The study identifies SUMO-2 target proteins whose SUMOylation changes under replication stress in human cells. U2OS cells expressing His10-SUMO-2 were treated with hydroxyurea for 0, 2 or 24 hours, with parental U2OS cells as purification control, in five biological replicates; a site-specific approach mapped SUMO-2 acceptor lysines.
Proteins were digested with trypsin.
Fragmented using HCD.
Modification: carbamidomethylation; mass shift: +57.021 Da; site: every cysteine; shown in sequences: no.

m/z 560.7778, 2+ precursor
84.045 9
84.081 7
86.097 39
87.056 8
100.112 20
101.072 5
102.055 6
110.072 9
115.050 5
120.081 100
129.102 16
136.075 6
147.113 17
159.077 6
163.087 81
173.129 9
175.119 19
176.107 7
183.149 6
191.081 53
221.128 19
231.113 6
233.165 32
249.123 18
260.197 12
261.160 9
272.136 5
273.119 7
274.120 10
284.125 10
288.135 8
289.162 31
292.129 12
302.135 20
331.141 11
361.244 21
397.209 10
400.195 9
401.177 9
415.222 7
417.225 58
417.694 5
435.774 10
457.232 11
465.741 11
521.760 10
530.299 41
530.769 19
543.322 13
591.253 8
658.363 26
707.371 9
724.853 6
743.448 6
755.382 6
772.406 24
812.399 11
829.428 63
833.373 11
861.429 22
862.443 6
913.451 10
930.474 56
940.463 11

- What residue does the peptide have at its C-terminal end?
  Residue: arginine (R).

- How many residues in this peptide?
  Number of residues: 9.

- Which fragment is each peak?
  175.12  y1 +R
289.16  y2 +N
417.23  y3 +Q
530.30  y4 +I
658.36  y5 +Q
772.41  y6 +N
829.43  y7 +G
415.22  y7²⁺
930.47  y8 +T
465.74  y8²⁺
191.08  b1 +(carb)-F
292.13  b2 +T
591.25  b5 +GNQ
272.14  y2-NH3
400.20  y3-NH3
755.38  y6-NH3
812.40  y7-NH3
913.45  y8-NH3
457.23  y8-NH3²⁺
274.12  b2-H2O
331.14  b3-H2O
163.09  a1
159.08  int TG
273.12  int TGN
401.18  int TGNQ
84.05  immonium Q-NH3
86.10  immonium L/I
87.06  immonium N
101.07  immonium Q
120.08  immonium F

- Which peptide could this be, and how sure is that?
  (carb)-FTGNQIQNR - secure, 99%

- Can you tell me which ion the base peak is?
  Peak m/z 120.081 -> immonium F: the immonium ion of phenylalanine.

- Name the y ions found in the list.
  y1, y2, y3, y4, y5, y6, y7 and y8.

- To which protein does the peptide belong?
  Transcription intermediary factor 1-alpha (TRIM24, O15164), residues 286 to 294.